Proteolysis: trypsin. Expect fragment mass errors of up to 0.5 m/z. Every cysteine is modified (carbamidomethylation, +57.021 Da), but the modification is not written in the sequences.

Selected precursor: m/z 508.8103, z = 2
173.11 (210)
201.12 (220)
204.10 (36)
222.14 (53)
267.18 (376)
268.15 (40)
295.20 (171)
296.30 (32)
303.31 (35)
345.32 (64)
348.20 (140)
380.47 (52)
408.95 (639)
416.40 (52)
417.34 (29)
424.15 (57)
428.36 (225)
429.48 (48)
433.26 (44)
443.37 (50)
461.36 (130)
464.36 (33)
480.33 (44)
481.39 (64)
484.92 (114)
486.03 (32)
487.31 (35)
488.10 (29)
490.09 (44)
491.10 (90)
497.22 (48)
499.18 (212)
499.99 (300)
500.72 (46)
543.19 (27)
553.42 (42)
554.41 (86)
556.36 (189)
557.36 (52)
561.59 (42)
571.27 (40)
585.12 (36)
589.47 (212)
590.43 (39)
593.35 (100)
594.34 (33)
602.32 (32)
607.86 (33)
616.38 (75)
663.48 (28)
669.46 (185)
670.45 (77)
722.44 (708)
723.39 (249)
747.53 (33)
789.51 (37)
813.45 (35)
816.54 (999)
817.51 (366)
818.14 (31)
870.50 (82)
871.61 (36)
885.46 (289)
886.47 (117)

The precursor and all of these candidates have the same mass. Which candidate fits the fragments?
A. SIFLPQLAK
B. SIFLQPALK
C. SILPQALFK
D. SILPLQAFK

B, sequence SIFLQPALK. Matched b and y ions per candidate: 8 for A, 10 for B, 6 for C and 6 for D.

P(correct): 99%
Labelled peaks:
y4: 428.36
y5 +Q: 556.36
y6 +L: 669.46
y7 +F: 816.54
y7^2: 408.95
b2 +SI: 201.12
b3 +F: 348.20
b4 +L: 461.36
b5 +Q: 589.47
b8 +PAL: 870.50
b4-H2O: 443.37
b5-H2O: 571.27
a2: 173.11
parent-H2O^2: 499.99
y4+i: 429.48
y5+i: 557.36
b5+i: 590.43
y6+i: 670.45
y7+i: 817.51
b8+i: 871.61